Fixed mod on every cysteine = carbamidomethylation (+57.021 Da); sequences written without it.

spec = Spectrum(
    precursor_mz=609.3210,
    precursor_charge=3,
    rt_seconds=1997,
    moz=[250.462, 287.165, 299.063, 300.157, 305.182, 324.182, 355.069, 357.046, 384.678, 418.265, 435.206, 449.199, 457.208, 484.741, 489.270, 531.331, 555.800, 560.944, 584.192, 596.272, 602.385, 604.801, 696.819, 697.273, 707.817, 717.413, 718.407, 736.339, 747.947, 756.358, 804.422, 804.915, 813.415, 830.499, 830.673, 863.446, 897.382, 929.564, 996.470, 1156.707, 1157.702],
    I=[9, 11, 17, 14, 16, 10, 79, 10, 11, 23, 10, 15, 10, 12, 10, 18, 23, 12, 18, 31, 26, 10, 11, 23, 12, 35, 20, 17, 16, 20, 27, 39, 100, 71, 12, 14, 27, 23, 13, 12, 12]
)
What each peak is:
y3 +ASK 305.182
y4 +L 418.265
y6 +AL 602.385
y7 +D 717.413
y8 +L 830.499
y9 +V 929.564
y11 +NL 1156.707
y14^3 +DGH 489.270
y15^2 +C 813.415
b8 897.382
b8^2 449.199
b9 +V 996.470
y15-18^2 804.422
y15-17^2 804.915
int. LDA 300.157
y11 iso1 1157.702
Peptide call: TVCDGHNLVLDALLASK [99%]
Elemental formula: C78H132N22O26S; Precursor mass error: +0.4 ppm; Intensity explained: 52%; Cleavages seen: 9 of 16; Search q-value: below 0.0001; Stretches of unproven order: T1-V2, D4-H6, N7-L8, A12-L13, A15-K17

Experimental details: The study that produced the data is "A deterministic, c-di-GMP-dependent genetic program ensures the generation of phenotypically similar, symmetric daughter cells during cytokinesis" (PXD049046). Sample species: Myxococcus xanthus. Recorded for this sample: material: cells; treatment: biotin 100 µM and cephalexin 35 µg/ml; time: 4 h; medium: 1% CTT liquid medium; extract: streptavidin enrichment of biotinylated proteins, on-bead tryptic digest. The digestion used trypsin. Fragmentation was carried out by HCD, with Orbitrap Exploris 480 as the instrument.